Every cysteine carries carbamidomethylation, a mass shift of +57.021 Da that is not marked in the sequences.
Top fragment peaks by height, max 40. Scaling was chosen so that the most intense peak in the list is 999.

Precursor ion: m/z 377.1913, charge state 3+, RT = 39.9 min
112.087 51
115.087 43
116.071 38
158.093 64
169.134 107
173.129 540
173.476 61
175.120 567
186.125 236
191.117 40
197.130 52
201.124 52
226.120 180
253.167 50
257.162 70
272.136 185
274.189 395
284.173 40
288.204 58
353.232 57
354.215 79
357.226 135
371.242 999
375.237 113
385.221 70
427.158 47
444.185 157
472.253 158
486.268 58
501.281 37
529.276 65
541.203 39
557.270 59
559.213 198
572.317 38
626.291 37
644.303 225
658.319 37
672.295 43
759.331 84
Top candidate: SLRN(+0.98)GDDPVR (confident)
PTMs: deamidation on N4
Elemental formula: C45H76N16O18
Monoisotopic mass: 1128.5524 Da
From protein: Adenylyl-sulphate reductase, alpha subunit (aprA, Q72DT2)
Precursor neutral mass: 1128.552 Da
Peak labels: y3 = 371.24 | y1 = 175.12 | a2 = 173.13 | y2 = 274.19 | y3^2 = 186.13 | b6 = 644.30 | int(RN(+0.98)) = 272.14 | b4 = 472.25 | int(RN(+0.98)GD) = 444.19 | b3 = 357.23 | int(PV-CO) = 169.13 | b7 = 759.33 | y3-NH3 = 354.22 | int(LRN(+0.98)) = 385.22 | y2-NH3 = 257.16 | b5 = 529.28 | y1-NH3 = 158.09 | y4 = 486.27 | y3-H2O = 353.23 | int(PV) = 197.13 | b2 = 201.12 | immonium R-NH3 = 112.09 | y6 = 658.32 | a5 = 501.28 | b6-H2O = 626.29

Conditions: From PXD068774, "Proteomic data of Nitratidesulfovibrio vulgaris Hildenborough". Taxonomy: Nitratidesulfovibrio vulgaris str. Hildenborough. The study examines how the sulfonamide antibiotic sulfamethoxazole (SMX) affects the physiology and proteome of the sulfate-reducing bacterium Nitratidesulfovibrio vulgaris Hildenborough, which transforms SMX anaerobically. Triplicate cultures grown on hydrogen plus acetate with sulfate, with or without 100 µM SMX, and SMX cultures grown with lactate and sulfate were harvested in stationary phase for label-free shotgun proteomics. The sample: strain: Hildenborough DSM 644; material: whole cell pellet; treatment: no sulfamethoxazole; dose: 0 µM; medium: hydrogen, acetate, sulfate; time: day 31, late stationary phase; extract: tryptic digest of crude extract. Digestion: trypsin. Fragmentation: HCD; instrument: Orbitrap Fusion.